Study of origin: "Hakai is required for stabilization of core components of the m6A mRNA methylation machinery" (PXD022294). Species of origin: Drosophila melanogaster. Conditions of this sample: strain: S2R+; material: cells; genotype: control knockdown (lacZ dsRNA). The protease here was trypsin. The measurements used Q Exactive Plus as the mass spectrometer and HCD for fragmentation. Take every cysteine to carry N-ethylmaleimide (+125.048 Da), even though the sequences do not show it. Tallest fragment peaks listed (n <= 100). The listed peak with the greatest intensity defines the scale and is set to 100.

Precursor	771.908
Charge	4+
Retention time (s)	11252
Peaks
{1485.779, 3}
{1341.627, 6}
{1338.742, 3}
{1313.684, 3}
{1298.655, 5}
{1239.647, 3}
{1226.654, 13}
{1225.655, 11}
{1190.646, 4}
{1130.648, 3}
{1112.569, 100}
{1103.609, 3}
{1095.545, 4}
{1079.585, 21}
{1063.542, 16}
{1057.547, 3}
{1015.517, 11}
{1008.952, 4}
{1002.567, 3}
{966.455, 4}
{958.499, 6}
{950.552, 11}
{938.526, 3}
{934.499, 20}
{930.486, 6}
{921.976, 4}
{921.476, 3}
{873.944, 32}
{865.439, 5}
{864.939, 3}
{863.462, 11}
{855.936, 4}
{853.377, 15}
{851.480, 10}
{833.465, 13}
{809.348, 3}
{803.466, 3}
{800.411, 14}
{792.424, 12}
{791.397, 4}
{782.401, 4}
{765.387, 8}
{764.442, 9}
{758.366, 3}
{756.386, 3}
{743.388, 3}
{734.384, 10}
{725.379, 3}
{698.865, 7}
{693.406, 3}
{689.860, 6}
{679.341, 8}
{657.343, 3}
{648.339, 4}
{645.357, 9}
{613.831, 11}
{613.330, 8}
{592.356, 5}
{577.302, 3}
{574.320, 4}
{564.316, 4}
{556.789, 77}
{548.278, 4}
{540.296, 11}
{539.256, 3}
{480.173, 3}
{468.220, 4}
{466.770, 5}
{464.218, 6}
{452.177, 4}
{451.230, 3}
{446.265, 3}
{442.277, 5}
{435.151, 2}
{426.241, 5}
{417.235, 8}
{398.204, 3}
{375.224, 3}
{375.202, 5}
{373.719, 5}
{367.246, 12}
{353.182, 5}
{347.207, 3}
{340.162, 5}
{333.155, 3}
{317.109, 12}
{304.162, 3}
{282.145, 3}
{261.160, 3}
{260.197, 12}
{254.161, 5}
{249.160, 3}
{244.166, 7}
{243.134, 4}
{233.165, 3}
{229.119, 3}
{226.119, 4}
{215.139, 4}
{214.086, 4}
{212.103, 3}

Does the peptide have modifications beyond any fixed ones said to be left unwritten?
Nope.

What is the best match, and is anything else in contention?
- RPIPQTASVEFSTANFLLPGGQQAQADLK - 99%

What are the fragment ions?
1112.569 (y11), 556.789 (y11^2), 873.944 (b16^2), 1079.585 (b10), 800.411 (b15^2), 833.465 (b8-H2O), 1226.654 (b11), 260.197 (y2), 367.246 (b3), 1225.655 (y12), 1015.517 (y10), 613.831 (b11^2), 540.296 (b10^2), 734.384 (b14-H2O^2), 851.480 (b8), 645.357 (y6), 764.442 (b7), 417.235 (b8-H2O^2), 613.330 (y12^2), 698.865 (b13-H2O^2), 930.486 (b17^2), 958.499 (y9), 865.439 (b16-NH3^2), 373.719 (b7-H2O^2), 340.162 (internal PGGQ), 426.241 (b8^2), 592.356 (b5), 375.202 (internal NFL), 466.770 (b9-H2O^2), 254.161 (b2), 468.220 (internal PGGQQ), 226.119 (internal PQ), 574.320 (y5), 1095.545 (y11-NH3), 648.339 (b12-H2O^2), 548.278 (y11-NH3^2), 921.976 (b17-NH3^2), 864.939 (b16-H2O^2), 693.406 (b6), 1338.742 (y13), 539.256 (internal PGGQQA), 657.343 (b12^2), 347.207 (b6^2), 446.265 (y4), 229.119 (internal VE), 743.388 (b14^2), 1313.684 (b12), 375.224 (y3), 212.103 (internal PGG), 1485.779 (b14), 333.155 (internal ANF), 756.386 (y7-NH3), 398.204 (internal PQTA), 233.165 (internal FL-CO), 261.160 (internal FL), 921.476 (b17-H2O^2)